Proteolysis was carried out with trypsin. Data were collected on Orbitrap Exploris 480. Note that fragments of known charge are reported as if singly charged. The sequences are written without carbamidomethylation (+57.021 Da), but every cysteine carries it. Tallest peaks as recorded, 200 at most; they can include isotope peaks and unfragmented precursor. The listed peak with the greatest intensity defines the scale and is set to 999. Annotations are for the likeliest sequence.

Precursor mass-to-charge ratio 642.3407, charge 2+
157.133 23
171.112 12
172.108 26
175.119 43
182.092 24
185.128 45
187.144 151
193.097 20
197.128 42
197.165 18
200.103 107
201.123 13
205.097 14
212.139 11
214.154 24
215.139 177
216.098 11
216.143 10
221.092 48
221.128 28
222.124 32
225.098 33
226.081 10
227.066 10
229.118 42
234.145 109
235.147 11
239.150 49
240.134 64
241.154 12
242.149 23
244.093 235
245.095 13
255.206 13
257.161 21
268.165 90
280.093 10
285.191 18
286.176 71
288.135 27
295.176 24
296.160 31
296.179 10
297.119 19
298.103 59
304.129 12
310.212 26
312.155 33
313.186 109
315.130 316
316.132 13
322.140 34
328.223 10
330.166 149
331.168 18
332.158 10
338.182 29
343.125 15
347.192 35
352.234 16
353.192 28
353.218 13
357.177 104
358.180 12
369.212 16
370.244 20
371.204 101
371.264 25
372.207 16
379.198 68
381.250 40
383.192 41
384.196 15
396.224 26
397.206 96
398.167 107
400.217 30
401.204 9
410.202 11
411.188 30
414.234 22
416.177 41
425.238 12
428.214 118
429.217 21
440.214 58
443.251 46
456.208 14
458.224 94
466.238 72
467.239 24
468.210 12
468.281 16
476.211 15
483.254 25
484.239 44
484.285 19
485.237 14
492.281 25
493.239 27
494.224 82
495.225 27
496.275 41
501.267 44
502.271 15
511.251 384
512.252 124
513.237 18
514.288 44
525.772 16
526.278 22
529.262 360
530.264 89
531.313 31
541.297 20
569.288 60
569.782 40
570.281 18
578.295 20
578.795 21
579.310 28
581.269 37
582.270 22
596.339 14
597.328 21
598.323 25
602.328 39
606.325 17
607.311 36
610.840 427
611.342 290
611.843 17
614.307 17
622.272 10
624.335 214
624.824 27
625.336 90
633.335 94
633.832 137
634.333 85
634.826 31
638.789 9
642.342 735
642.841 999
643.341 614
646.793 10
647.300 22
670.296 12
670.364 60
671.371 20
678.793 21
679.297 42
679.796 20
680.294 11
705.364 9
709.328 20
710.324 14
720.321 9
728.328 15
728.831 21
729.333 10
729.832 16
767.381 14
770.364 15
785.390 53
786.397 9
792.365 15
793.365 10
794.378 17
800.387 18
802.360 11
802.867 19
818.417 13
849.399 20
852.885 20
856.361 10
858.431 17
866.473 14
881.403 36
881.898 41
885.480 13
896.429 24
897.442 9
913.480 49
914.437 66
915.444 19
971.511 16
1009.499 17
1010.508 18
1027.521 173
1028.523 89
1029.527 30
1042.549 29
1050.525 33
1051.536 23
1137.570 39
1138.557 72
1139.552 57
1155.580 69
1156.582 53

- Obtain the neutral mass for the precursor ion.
  Result 1282.667 Da; calc: (m/z − 1.00728) × 2.

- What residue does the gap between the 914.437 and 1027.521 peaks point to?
  gap=113.084; residue=leucine or isoleucine (L/I); residue mass=113.084

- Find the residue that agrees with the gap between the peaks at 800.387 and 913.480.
  Observed difference: 113.093. Matching residue: leucine or isoleucine (L/I). Residue mass: 113.084.

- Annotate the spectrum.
  642.841: p^2 isotope; 642.342: p^2; 643.341: p^2 2nd isotope; 1027.521: y8; 633.832: p-NH3^2; 234.145: y2; 371.204: y3; 633.335: p-H2O^2; 1028.523: y8 isotope; 634.333: p-NH3^2 isotope; 1138.557: y9-NH3; 1155.580: y9; 914.437: y7; 240.134: b2-NH3; 670.364: y5; 569.288: b9^2; 1139.552: y9-NH3 isotope; 785.390: y6; 1156.582: y9 isotope; 239.150: b2-H2O; 913.480: b7; 569.782: y9-NH3^2; 1137.570: b9; 1029.527: y8 2nd isotope; 338.182: internal-LHS; 353.192: y3-H2O; 896.429: y7-H2O; 257.161: b2; 578.795: y9^2 isotope; 578.295: y9^2; 370.244: b3; 671.371: y5 isotope; 915.444: y7 isotope; 484.285: y4; 570.281: y9-NH3^2 isotope; 800.387: b6; 352.234: b3-H2O; 525.772: b8^2; 372.207: y3 isotope; 767.381: y6-H2O; 353.218: b3-NH3; 885.480: a7; 235.147: y2 isotope; 786.397: y6 isotope

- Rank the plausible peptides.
  #1 KQLEDWLHSK	almost certain

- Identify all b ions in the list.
  b2, b3, b6, b7, b8 and b9.